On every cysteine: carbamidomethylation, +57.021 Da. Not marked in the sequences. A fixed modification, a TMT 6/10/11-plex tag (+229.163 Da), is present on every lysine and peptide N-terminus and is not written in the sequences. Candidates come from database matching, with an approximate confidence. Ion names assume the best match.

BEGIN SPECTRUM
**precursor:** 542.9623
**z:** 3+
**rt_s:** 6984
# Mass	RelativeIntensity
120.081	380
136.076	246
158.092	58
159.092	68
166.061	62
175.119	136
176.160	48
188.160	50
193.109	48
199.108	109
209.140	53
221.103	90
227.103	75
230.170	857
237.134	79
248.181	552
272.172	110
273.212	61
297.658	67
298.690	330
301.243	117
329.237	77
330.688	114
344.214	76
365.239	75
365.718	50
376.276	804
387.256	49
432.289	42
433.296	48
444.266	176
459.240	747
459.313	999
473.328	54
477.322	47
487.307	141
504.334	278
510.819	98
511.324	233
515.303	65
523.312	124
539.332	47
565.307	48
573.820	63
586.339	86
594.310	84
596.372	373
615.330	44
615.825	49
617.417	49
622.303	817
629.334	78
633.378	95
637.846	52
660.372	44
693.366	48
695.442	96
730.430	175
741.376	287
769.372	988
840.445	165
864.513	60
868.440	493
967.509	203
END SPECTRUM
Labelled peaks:
mz,ion
120.081,imm F
136.076,imm Y
209.140,internal VH-CO
230.170,intact tag
237.134,internal VH
298.690,y3-CH4SO++
330.688,y3++
344.214,b1
376.276,y1
459.240,b2
459.313,y2-CH4SO
523.312,y2
594.310,a3
596.372,y3-CH4SO
622.303,b3
660.372,y3
695.442,y4-CH4SO
741.376,a4
769.372,b4
840.445,a5
868.440,b5
967.509,b6
Call: NDYFVVHM(ox)K
ID confidence: 0.99
Also possible: -
Modifications: oxidation on M8
Molecular formula: C69[13C]8H117N15[15N]2O19S
Precursor error: +0.6 ppm
Bonds covered: 8 of 8
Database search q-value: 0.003
Protein's organism: Homo sapiens
Neutral mass: 1625.865 Da
Termini: one end was not made by the enzyme
Residues whose order the peaks leave open: none

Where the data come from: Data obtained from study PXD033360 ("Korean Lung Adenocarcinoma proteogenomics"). Sample from Homo sapiens. Sample conditions: material: lung tissue; clinical group: never-smoker lung adenocarcinoma without EGFR or ALK alteration; extract: tryptic peptides, high-pH reversed-phase fraction, global proteome; fraction: 1. The sample was digested using trypsin. Instrument: Q Exactive (fragmentation by HCD).